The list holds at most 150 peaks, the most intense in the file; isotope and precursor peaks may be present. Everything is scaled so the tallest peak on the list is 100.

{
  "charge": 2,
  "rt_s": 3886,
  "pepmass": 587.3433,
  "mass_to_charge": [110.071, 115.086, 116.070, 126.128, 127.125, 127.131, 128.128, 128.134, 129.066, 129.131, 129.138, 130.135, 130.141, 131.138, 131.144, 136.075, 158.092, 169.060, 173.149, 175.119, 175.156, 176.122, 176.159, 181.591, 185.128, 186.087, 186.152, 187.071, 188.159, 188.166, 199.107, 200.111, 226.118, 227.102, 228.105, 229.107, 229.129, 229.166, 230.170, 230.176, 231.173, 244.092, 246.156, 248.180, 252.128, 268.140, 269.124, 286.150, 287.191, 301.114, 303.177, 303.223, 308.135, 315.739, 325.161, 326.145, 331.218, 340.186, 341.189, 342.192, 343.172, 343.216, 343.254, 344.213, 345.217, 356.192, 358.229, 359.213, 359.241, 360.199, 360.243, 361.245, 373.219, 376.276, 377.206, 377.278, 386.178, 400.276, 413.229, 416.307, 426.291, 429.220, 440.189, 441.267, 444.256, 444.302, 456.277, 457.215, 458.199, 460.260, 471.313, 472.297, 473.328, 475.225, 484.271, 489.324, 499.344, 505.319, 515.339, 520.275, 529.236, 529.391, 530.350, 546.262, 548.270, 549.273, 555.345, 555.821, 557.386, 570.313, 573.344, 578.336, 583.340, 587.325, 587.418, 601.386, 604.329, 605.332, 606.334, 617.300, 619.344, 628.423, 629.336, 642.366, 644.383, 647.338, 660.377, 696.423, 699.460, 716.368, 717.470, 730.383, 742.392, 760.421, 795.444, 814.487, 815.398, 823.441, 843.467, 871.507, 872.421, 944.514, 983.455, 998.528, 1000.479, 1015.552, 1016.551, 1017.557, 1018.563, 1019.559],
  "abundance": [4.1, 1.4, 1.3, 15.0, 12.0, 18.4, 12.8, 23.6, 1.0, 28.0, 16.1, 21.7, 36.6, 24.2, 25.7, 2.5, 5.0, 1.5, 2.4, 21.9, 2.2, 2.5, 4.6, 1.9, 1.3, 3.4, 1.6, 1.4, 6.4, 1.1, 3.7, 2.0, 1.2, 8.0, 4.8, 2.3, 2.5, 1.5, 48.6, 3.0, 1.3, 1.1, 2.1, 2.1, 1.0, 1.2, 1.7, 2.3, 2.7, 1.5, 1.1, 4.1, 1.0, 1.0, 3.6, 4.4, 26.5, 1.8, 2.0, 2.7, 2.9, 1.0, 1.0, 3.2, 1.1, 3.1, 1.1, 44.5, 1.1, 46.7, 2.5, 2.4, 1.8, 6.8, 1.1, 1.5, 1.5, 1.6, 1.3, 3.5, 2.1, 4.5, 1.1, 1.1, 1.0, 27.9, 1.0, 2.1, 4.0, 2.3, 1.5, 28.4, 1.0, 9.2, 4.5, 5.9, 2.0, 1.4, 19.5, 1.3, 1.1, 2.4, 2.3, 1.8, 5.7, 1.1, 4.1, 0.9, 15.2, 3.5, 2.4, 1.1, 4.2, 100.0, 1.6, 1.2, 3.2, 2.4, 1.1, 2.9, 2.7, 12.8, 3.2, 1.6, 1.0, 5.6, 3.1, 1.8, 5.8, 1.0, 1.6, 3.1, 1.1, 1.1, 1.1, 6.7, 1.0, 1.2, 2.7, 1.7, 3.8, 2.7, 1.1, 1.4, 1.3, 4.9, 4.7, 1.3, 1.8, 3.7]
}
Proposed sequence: [+229.1629]-TLEIQGQR (90%)
Mods: a TMT 6/10/11-plex tag on the N-terminus
Chemical formula: C47[13C]4H89N14[15N]O16
Monoisotopic mass: 1172.6716 Da
Mass error: +0.4 ppm
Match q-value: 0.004
Protein's organism: Sus scrofa
Residues the ladder does not order: I4-Q5
Annotation: intact tag (230.170), y3+ (360.199), reporter ion (130.141), reporter ion (129.131), b2+ (444.302), b1+ (331.218), reporter ion (131.144), reporter ion (131.138), reporter ion (128.134), y1+ (175.119), reporter ion (130.135), reporter ion (127.131), reporter ion (129.138), reporter ion (126.128), reporter ion (128.128), reporter ion (127.125), b5+ (814.487), y1-NH3+ (158.092), a1+ (303.223), a2+ (416.307), y6+ (730.383), y3-NH3+ (343.172), y7+ (843.467), y1+ isotope (176.122), b3+ (573.344), y2-NH3+ (286.150), b2-H2O+ (426.291), b6+ (871.507), y7-H2O++ (413.229), intact tag isotope (231.173), precursor-H2O++ (578.336), y2+ (303.177)

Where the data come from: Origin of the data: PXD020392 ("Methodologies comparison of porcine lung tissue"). The sample material stems from Sus scrofa domesticus. The study compares lung proteomes of control pigs and pigs that breathed hydrogen sulfide, using this as a test case for MS2, SPS-MS3 and real-time-search MS3 acquisition of TMT-labelled peptides. All conditions are pooled in one TMT 11-plex, so each run holds a mix of control and H2S samples and differs only in acquisition method. Protease: trypsin. Fragmentation: HCD; instrument: Orbitrap Fusion Lumos.